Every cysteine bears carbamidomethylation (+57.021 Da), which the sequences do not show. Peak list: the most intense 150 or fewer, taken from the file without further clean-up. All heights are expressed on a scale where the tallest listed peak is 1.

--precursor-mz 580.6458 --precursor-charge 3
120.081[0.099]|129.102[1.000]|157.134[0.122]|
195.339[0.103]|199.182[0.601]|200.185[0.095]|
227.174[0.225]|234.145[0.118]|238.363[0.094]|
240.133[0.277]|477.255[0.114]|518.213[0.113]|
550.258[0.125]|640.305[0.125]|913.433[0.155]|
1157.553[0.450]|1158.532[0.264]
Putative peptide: LIVEKPFGTDYATASK [90%]
Modified residues: none; Formula: C80H126N18O25; Calculated monoisotopic mass: 1738.9142 Da; Precursor error: +0.8 ppm; Backbone bonds with an ion: 4 of 15; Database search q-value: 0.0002; Protein match: Glucose-6-phosphate 1-dehydrogenase (zwf, O54537); Position in protein: 143-158
Peaks accounted for: 120.08 is imm. F; 129.10 is y1-H2O+; 199.18 is a2+; 200.19 is a2+ isotope; 227.17 is b2+; 234.15 is y2+; 913.43 is y9+; 1157.55 is y11+

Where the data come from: Species in the dataset: Streptococcus pneumoniae TIGR4 and Streptococcus pneumoniae D39. Recorded for this sample: strain: TIGR4; genotype: wild type; material: cell lysate; extract: size-exclusion fractions 4-5, >10 kDa, SDS-PAGE band. Digestion was done with trypsin. Mass spectrometer: Q Exactive HF.